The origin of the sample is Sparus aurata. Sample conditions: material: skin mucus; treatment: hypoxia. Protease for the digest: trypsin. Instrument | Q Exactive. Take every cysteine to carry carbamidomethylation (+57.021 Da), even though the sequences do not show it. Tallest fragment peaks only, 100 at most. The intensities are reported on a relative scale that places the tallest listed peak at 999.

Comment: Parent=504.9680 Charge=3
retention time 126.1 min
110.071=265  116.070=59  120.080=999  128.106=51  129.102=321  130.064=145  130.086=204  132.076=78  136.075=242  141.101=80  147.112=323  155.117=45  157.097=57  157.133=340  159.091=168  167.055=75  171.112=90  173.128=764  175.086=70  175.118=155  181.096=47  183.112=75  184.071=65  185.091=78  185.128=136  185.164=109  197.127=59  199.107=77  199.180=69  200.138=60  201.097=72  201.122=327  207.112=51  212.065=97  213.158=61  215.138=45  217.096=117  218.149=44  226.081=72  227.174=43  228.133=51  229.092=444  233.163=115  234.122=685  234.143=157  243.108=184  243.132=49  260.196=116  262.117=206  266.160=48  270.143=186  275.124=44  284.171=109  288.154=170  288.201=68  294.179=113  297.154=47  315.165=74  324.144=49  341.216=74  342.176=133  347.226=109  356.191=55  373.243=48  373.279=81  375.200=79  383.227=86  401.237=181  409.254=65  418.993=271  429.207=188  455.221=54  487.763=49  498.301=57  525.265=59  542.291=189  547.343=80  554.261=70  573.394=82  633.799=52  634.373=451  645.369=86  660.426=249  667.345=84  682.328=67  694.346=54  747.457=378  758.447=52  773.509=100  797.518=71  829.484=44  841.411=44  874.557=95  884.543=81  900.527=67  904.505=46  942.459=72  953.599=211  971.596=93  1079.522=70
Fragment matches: 147.112 = y1 +K, 260.196 = y2 +L, 373.279 = y3 +I, 573.394 = y5 +SI, 660.426 = y6 +S, 773.509 = y7 +I, 874.557 = y8 +T, 201.122 = b2 +TV, 315.165 = b3 +N, 429.207 = b4 +N, 542.291 = b5 +I, 129.102 = y1-18, 130.086 = y1-17, 953.599 = y9-18, 183.112 = b2-18, 297.154 = b3-18, 525.265 = b5-17, 173.128 = a2, 270.143 = int ISS-18, 288.154 = int ISS, 342.176 = int NNI, 401.237 = int ISSI
Assignment: TVNNIPTISSIILK
ID confidence: 0.90
Molecular formula: C68H121N17O21
Calculated mass: 1511.8923 Da
Precursor mass error: -6.7 ppm
Share of listed intensity explained: 31%
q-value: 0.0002
Protein match: VWFD domain-containing protein (A0A671UB16)
Taxon: Sparus aurata
Observed mass: 1511.882 Da